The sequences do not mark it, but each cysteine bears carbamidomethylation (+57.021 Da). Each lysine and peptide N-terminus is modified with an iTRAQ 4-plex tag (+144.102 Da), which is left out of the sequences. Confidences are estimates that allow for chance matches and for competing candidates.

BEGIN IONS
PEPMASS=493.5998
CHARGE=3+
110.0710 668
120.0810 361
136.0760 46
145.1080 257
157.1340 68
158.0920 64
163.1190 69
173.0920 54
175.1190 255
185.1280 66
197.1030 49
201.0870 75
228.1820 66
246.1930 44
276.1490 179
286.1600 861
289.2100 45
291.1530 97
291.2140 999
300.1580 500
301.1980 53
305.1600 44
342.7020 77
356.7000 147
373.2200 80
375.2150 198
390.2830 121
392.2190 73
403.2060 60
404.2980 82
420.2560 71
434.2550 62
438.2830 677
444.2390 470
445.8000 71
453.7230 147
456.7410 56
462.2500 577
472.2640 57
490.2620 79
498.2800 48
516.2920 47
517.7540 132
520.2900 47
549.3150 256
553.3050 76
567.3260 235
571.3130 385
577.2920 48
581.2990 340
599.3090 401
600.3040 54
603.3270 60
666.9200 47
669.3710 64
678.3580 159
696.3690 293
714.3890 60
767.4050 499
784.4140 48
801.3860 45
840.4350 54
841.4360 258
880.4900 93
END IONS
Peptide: MVSHLAEEFK
Estimated probability: 99%
Elemental formula: C61[13C]6H107N15[15N]2O18S | Theoretical neutral mass: 1477.7843 Da | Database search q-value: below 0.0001 | Neutral mass: 1477.778 Da
Fragment assignments: {"Imm-H": 110.0710, "Imm-F": 120.0810, "cleaved tag": 145.1080, "internal LA-CO": 157.1340, "internal AE-CO": 173.0920, "internal LA": 185.1280, "internal AE": 201.0870, "b1": 276.1490, "b4-H2O(2+)": 291.1530, "y1": 291.2140, "b4(2+)": 300.1580, "b5(2+)": 356.7000, "b2": 375.2150, "b6(2+)": 392.2190, "a3": 434.2550, "y2": 438.2830, "b3-H2O": 444.2390, "b7(2+)": 456.7410, "b3": 462.2500, "y3-H2O": 549.3150, "y3": 567.3260, "a4": 571.3130, "b4-H2O": 581.2990, "b4": 599.3090, "y4-H2O": 678.3580, "y4": 696.3690, "y5": 767.4050, "y6": 880.4900}

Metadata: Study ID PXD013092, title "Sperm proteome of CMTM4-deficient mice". The biological source of the sample is Mus musculus. Sample conditions: material: sperm; itraq mix: Cmtm4 knockout and wild type. The peptides result from digestion with trypsin. Instrument = Q Exactive.